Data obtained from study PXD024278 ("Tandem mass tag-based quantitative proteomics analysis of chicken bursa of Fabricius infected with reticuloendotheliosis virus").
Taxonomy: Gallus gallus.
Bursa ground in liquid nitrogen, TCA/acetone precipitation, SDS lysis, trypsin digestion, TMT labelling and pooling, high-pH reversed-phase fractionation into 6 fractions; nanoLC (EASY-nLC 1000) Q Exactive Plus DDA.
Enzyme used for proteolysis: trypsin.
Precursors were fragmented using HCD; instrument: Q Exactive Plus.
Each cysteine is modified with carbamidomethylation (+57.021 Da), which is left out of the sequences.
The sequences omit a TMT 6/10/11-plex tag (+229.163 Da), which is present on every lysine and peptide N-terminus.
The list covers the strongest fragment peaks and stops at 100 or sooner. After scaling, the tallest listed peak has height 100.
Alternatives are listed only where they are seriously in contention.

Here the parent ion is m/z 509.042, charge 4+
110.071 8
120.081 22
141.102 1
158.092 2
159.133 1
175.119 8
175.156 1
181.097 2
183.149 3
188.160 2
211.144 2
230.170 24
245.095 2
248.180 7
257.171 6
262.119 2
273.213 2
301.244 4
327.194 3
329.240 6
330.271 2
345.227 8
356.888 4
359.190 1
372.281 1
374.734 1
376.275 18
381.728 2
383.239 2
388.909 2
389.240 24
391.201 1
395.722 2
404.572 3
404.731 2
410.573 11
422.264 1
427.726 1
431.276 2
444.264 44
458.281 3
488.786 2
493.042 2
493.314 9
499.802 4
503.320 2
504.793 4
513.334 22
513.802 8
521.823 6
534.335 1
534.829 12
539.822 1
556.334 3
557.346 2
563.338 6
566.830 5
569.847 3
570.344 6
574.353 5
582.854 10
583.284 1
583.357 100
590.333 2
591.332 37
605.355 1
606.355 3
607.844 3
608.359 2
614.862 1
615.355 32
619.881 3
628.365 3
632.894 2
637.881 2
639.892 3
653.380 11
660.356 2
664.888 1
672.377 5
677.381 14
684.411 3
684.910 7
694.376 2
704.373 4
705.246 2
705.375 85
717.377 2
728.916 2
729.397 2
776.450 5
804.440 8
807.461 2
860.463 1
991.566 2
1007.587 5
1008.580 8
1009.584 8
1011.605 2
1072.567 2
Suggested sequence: VDFNVPM(ox)KDHK
Estimated confidence: 0.99
Chemical formula: C83[13C]12H152N19[15N]3O24S
Calculated monoisotopic mass: 2032.1384 Da
Intensity explained: 67%
Bond coverage: 10 of 10
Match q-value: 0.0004
Matched peaks: y6-CH4SO(2+) 583.357 | b4 705.375 | b2 444.264 | b3 591.332 | y6(2+) 615.355 | tag ion 230.170 | y2 513.334 | imm F 120.081 | y1 376.275 | a4 677.381 | y5-CH4SO(2+) 534.829 | y6(3+) 410.573 | y4(2+) 493.314 | imm H 110.071 | b5 804.440 | y2(2+) 257.171 | a3 563.338 | b1 329.240 | y5(2+) 566.830 | a5 776.450 | a1 301.244 | y6-H2O(2+) 606.355 | y3 628.365 | internal-PM(ox)KD 717.377 | y7-CH4SO(2+) 632.894 | internal-PM(ox) 245.095 | parent-CH4SO(4+) 493.042 | internal-FN 262.119 | y7(2+) 664.888